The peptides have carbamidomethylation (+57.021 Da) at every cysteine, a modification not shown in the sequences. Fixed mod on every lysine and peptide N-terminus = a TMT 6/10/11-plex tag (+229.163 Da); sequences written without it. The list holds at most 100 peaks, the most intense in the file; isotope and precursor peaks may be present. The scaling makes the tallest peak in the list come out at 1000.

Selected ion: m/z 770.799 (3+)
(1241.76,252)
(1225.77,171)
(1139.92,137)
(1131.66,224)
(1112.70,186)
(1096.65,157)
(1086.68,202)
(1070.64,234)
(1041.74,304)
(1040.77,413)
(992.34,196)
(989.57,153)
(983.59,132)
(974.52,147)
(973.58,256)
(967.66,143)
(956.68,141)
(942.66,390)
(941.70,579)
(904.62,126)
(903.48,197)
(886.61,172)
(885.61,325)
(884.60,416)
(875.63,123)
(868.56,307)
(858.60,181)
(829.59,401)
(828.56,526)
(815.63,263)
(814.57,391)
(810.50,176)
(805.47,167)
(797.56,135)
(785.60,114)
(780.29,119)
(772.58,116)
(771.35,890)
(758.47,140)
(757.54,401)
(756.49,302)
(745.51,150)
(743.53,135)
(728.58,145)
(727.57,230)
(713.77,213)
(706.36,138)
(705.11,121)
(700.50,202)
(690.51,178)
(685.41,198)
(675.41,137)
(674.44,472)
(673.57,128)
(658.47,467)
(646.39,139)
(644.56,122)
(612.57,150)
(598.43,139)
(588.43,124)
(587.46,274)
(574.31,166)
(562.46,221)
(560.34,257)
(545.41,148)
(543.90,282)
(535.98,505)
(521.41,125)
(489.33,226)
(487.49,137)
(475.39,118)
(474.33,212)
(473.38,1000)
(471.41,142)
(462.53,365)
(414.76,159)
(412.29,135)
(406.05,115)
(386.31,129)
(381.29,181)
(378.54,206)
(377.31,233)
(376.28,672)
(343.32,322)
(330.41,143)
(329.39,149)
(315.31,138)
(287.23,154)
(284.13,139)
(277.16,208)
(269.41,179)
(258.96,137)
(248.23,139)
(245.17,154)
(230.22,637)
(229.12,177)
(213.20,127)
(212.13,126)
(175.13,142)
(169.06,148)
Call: LLGVDTLVVTNAAGGLNPK
Match probability: 99%
Runners-up: none
Modified residues: only the fixed ones
Elemental formula: C98[13C]8H182N24[15N]2O30
Theoretical neutral mass: 2309.3724 Da
Bonds covered: 15 of 18
Protein match: Purine nucleoside phosphorylase (PNP, P00491)
Residues: 105-123
Observed mass: 2309.375 Da
Peptide ends: one end was not made by the enzyme
Annotated peaks: 315.31 (a1), 343.32 (b1), 376.28 (y1), 377.31 (y1 isotope), 473.38 (y2), 474.33 (y2 isotope), 535.98 (y9++), 587.46 (y3), 588.43 (y3 isotope), 612.57 (b4), 685.41 (y12++), 700.50 (y4), 713.77 (b12++), 727.57 (b5), 757.54 (y5), 758.47 (y5 isotope), 814.57 (y6), 815.63 (y6 isotope), 828.56 (b6), 868.56 (y7-NH3), 885.61 (y7), 886.61 (y7 isotope), 941.70 (b7), 942.66 (b7 isotope), 956.68 (y8), 1040.77 (b8), 1041.74 (b8 isotope), 1070.64 (y9)

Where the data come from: The sample comes from Homo sapiens. Proteins were cut into peptides with trypsin. Measured on Orbitrap Fusion (HCD). Fragment m/z values are accurate only to about 0.5.